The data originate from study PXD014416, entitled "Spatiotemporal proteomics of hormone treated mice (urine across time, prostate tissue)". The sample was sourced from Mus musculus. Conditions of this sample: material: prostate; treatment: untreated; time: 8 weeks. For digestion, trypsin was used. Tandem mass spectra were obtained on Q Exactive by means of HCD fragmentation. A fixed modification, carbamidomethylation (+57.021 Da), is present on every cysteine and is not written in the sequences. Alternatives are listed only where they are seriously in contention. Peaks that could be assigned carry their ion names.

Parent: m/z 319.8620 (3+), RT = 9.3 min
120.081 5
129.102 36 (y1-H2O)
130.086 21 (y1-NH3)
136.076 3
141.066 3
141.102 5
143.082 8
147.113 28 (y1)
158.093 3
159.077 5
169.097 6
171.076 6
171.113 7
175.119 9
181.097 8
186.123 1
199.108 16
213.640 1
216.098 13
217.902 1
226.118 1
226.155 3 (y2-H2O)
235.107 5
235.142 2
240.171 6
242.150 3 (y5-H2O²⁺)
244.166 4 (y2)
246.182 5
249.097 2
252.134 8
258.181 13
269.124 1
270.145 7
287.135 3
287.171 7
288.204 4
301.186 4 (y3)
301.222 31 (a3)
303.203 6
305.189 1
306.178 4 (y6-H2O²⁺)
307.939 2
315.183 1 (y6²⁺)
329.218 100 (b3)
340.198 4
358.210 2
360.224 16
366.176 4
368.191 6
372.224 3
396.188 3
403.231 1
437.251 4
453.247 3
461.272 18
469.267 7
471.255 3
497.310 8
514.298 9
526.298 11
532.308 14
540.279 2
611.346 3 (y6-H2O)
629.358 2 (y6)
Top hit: KLSQTVGPK, probability 0.50; or LSPKASQVK, probability 0.15